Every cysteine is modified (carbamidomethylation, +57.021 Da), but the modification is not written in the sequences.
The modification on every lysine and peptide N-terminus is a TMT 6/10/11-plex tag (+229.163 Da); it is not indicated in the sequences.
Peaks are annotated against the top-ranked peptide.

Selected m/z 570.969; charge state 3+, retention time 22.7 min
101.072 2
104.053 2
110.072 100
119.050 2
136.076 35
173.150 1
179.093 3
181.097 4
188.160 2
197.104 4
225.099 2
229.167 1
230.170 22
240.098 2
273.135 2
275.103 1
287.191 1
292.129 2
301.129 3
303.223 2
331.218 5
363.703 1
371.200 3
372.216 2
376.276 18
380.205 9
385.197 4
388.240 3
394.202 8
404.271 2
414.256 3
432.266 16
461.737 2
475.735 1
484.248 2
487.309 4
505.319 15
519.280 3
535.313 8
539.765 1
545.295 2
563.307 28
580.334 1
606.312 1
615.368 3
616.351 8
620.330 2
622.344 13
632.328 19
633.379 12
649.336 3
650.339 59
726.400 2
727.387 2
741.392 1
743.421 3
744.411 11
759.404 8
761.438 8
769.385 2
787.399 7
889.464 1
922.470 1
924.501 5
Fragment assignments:
- 101.072: Q immonium
- 104.053: M immonium
- 110.072: H immonium
- 136.076: Y immonium
- 197.104: SH-CO internal
- 225.099: SH internal
- 230.170: intact tag
- 273.135: HY-CO internal
- 292.129: YQ internal
- 301.129: HY internal
- 303.223: a1
- 331.218: b1
- 372.216: y4-H2O 2+
- 376.276: y1
- 385.197: b5-H2O 2+
- 394.202: b5 2+
- 404.271: a2
- 414.256: b2-H2O
- 432.266: b2
- 475.735: b6 2+
- 487.309: y2-H2O
- 505.319: y2
- 535.313: a3
- 539.765: b7 2+
- 545.295: b3-H2O
- 563.307: b3
- 615.368: y3-H2O
- 616.351: y3-NH3
- 622.344: a4
- 632.328: b4-H2O
- 633.379: y3
- 650.339: b4
- 743.421: y4-H2O
- 744.411: y4-NH3
- 759.404: a5
- 761.438: y4
- 769.385: b5-H2O
- 787.399: b5
- 924.501: y5
First choice: TTMSHYQQEK
Estimated confidence: 0.99
PTMs: only the fixed ones; Molecular formula: C68[13C]8H121N17[15N]2O23S; Monoisotopic mass: 1709.8813 Da; Backbone bonds with an ion: 9 of 9; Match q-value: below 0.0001; Species: Mus musculus; Neutral mass: 1709.885 Da; Stretches of unproven order: none

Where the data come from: Taxon: Mus musculus. Experimental condition: material: skeletal muscle. Peptides were generated by digestion with trypsin. Spectra from Q Exactive HF.